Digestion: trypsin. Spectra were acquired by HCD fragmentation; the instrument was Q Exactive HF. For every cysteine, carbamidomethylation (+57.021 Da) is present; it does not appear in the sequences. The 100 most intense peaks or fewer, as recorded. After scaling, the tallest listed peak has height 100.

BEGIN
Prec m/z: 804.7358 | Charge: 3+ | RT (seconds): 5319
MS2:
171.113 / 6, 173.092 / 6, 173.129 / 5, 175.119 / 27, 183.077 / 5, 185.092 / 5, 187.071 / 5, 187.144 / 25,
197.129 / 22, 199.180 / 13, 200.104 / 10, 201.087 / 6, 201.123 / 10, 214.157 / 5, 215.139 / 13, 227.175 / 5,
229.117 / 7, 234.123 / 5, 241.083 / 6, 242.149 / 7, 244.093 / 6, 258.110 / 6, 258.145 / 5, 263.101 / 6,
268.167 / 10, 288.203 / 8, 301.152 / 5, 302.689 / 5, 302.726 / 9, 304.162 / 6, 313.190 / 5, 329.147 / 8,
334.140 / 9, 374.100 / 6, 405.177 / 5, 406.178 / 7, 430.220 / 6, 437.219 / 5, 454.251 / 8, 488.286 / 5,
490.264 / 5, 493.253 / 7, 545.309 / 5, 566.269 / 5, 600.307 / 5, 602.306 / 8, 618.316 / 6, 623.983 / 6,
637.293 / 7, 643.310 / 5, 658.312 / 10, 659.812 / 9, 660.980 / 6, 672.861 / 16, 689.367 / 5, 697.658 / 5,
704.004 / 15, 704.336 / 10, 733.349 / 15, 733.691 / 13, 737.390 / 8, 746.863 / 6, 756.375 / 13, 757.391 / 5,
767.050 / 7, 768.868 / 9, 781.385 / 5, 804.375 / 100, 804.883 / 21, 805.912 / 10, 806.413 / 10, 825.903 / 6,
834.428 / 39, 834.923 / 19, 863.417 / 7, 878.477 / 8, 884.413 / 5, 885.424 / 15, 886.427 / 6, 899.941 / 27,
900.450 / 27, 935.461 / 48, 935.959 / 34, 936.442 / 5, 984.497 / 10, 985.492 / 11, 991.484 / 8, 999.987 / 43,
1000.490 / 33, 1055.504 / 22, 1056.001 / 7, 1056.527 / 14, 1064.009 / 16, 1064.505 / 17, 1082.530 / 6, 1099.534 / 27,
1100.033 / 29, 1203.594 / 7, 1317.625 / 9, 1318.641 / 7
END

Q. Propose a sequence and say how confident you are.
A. LTAQEAMGHEYFRPVVEAHAR (99%)

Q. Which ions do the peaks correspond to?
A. int(TA) (173.092) | y1 (175.119) | int(EA-H2O) (183.077) | a2 (187.144) | b2-H2O (197.129) | int(AQ) (200.104) | int(EA) (201.087) | int(VE-CO) (201.123) | b2 (215.139) | int(VE) (229.117) | int(QE) (258.110) | b3-H2O (268.167) | int(TAQ) (301.152) | int(AQE) (329.147) | y4-NH3 (437.219) | y4 (454.251) | y5-NH3 (566.269) | y11(2+) (672.861) | y12(2+) (737.390) | y14-NH3(2+) (825.903) | y14(2+) (834.428) | y14(2+) M+1 (834.923) | y8 (878.477) | y15(2+) (899.941) | y15(2+) M+1 (900.450) | y16(2+) (935.461) | y16(2+) M+1 (935.959) | y17-NH3(2+) (991.484) | y17(2+) (999.987) | y17(2+) M+1 (1000.490) | y18-NH3(2+) (1055.504) | y18-NH3(2+) M+1 (1056.001) | y18(2+) (1064.009) | y18(2+) M+1 (1064.505) | y19(2+) (1099.534) | y19(2+) M+1 (1100.033)

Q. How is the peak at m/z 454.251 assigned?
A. m/z 454.251 is identified as y4, representing the last 4 residues (AHAR), charge 1+.

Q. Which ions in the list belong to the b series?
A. b2.

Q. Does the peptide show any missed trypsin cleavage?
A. Zero.

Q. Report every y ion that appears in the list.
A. y1, y4, y8, y11, y12, y14, y15, y16, y17, y18 and y19.